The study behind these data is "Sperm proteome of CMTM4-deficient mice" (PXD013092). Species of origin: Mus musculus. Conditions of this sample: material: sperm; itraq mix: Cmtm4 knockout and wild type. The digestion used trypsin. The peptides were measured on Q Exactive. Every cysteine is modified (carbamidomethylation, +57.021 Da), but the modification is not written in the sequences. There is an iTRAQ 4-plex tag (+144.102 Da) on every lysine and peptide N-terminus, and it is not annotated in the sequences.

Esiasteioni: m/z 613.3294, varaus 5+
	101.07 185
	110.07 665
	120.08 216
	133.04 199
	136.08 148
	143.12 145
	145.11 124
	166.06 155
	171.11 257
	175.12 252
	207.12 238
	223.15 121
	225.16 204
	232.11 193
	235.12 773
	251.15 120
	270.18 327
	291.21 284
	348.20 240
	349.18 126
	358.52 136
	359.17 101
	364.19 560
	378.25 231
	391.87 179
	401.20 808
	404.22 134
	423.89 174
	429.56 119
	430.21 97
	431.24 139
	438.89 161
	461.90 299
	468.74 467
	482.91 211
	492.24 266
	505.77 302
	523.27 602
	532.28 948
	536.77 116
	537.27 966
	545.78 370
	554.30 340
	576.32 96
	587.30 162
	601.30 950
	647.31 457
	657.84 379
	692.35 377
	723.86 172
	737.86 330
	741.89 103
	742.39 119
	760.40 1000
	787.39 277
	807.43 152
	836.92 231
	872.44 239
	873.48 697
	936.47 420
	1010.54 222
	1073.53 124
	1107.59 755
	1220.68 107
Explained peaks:
| m/z | ion |
|---|---|
| 175.12 | y_1 +R |
| 431.24 | y_5 |
| 532.28 | y_6 +T |
| 647.31 | y_7 +D |
| 760.40 | y_8 +L |
| 873.48 | y_9 +I |
| 1010.54 | y_10 +H |
| 505.77 | y_10²⁺ |
| 1107.59 | y_11 +P |
| 554.30 | y_11²⁺ |
| 1220.68 | y_12 +L |
| 807.43 | b_4 |
| 404.22 | b_4²⁺ |
| 936.47 | b_5 +E |
| 468.74 | b_5²⁺ |
| 1073.53 | b_6 +H |
| 537.27 | b_6²⁺ |
| 358.52 | b_6³⁺ |
| 601.30 | b_7²⁺ +Q |
| 401.20 | b_7³⁺ |
| 657.84 | b_8²⁺ +L |
| 438.89 | b_8³⁺ |
| 737.86 | b_9²⁺ +C |
| 492.24 | b_9³⁺ |
| 787.39 | b_10²⁺ +V |
| 836.92 | b_11²⁺ +V |
| 872.44 | b_12²⁺ +A |
| 742.39 | y_8-H2O |
| 545.78 | y_11-NH3²⁺ |
| 143.12 | internal VA-CO |
| 171.11 | internal VA |
| 207.12 | internal PH-CO |
| 223.15 | internal HI-CO |
| 235.12 | internal PH |
| 251.15 | internal HI |
| 270.18 | internal VVA |
| 348.20 | internal LPH |
| 359.17 | internal CVV |
| 430.21 | internal CVVA |
| 576.32 | internal PHILD |
| 101.07 | Q immonium |
| 110.07 | H immonium |
| 133.04 | C(cam) immonium |
| 145.11 | intact tag |
Peptide: KTCEEHQLCVVAVLPHILDTGAAGR
Est. probability: 99%
Could also be: -
Modified residues: only the fixed ones
Elemental formula: C126[13C]6H220N38[15N]2O39S2
Theoretical neutral mass: 3061.6045 Da
Precursor error: +2.0 ppm
Bonds covered: 18 of 24
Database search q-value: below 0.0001
Order taken from the database: K1-E4, G21-G24